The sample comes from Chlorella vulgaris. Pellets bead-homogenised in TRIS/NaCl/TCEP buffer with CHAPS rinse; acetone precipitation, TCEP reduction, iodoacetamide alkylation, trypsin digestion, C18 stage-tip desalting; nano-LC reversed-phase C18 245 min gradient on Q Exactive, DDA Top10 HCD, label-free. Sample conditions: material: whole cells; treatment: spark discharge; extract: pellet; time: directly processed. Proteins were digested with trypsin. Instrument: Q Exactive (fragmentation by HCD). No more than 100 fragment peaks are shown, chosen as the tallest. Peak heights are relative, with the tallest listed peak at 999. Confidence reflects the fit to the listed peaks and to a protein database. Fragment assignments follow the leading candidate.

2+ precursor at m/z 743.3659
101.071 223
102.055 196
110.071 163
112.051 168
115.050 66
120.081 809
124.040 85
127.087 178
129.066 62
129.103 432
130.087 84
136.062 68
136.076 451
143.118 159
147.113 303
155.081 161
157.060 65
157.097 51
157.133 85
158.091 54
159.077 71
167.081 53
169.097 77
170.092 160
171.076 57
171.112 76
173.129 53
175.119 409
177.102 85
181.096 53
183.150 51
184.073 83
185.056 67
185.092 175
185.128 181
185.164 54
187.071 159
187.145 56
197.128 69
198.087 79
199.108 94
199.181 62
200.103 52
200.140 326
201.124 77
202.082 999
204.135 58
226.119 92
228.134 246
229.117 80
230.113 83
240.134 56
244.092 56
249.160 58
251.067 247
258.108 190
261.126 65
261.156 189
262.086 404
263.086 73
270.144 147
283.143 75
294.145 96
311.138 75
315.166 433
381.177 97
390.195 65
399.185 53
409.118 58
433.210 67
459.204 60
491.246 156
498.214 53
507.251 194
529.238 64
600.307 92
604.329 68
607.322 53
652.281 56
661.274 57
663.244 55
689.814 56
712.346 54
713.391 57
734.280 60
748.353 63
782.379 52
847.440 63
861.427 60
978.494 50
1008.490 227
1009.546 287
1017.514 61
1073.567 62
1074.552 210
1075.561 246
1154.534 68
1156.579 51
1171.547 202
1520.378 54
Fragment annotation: imm Q 101.07; imm E 102.06; imm F 120.08; y1-H2O 129.10; y1-NH3 130.09; imm Y 136.08; y1 147.11; b2-H2O 184.07; b2-NH3 185.06; b2 202.08; y2 261.16; b3 315.17; y3 390.20; y4 491.25; y5 604.33; y7 861.43; y8 1008.49; y9-NH3 1154.53; y9 1171.55
Top hit: SNLYFQELTENK (prob. 0.99)
Modifications: none
Explained intensity: 38%
Protein match: Cytochrome c peroxidase, mitochondrial (D9Q98_009390, A0A9D4TPD1)
Protein positions: 262-273
Precursor neutral mass: 1484.717 Da
Termini: one end was not made by the enzyme
Residues whose order the peaks leave open: S1-N2, Q6-E7